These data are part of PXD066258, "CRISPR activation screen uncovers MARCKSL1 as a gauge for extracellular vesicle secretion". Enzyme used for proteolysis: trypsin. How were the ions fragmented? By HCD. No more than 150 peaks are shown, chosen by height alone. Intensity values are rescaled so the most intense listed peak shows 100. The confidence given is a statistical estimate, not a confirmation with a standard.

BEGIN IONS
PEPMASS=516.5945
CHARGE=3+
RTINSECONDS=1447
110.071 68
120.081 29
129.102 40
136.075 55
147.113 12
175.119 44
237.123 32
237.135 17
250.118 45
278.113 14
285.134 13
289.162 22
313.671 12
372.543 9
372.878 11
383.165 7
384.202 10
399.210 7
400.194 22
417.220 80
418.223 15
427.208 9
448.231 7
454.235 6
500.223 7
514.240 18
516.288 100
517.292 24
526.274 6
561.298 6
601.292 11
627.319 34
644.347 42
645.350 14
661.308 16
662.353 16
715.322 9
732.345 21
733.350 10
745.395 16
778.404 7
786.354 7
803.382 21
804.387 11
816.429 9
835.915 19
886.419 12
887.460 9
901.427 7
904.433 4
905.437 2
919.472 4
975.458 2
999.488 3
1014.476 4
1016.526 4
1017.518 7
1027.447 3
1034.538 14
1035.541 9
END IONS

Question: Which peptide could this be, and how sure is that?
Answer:
1) NYVHFAATQVQNR | confident, 99%

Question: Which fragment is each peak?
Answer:
175.119	y1
289.162	y2
417.220	y3
644.347	y5
745.395	y6
816.429	y7
887.460	y8
1034.538	y9
278.113	b2
514.240	b4
661.308	b5
732.345	b6
803.382	b7
904.433	b8
399.210	y3-H2O
400.194	y3-NH3
627.319	y5-NH3
1016.526	y9-H2O
1017.518	y9-NH3
715.322	b6-NH3
786.354	b7-NH3
886.419	b8-H2O
1014.476	b9-H2O
250.118	a2
237.135	int. VH
285.134	int. HF
384.202	int. VHF
427.208	int. HFAA
110.071	H immonium
120.081	F immonium
136.075	Y immonium
418.223	y3 M+1
645.350	y5 M+1
733.350	b6 M+1
804.387	b7 M+1
905.437	b8 M+1
1035.541	y9 M+1